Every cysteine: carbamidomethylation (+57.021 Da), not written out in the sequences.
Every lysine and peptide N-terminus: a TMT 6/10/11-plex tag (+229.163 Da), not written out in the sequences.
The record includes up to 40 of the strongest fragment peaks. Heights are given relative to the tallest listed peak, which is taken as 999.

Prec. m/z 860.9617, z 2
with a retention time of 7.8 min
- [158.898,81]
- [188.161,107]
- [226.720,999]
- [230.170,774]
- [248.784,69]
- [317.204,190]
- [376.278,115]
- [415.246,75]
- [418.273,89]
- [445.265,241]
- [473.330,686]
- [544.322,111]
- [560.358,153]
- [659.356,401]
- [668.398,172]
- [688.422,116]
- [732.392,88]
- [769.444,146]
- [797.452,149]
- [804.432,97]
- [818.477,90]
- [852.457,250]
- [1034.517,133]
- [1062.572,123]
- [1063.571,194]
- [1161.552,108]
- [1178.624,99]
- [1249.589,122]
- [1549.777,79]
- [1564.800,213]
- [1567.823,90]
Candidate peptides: {"SQVDGSTEQSPK": "90%"}
Modified residues: only the fixed ones; Molecular formula: C66[13C]8H123N17[15N]2O27; Explained intensity: 51%; Backbone bonds with an ion: 8 of 11; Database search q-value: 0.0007; Neutral mass: 1719.909 Da; Order not fixed by the main ion series: G5-E8
Annotation: 230.170 -> whole tag; 473.330 -> y2; 659.356 -> b4; 852.457 -> prec-NH3 2+; 445.265 -> b2; 317.204 -> b1; 560.358 -> y3; 1062.572 -> y8; 688.422 -> y4; 376.278 -> y1; 544.322 -> b3; 1161.552 -> b9

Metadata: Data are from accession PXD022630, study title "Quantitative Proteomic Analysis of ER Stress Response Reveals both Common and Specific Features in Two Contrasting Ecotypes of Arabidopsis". The sample was sourced from Arabidopsis thaliana. Sample details: material: whole seedlings. For digestion, trypsin was used. Instrument and fragmentation method: Q Exactive, HCD.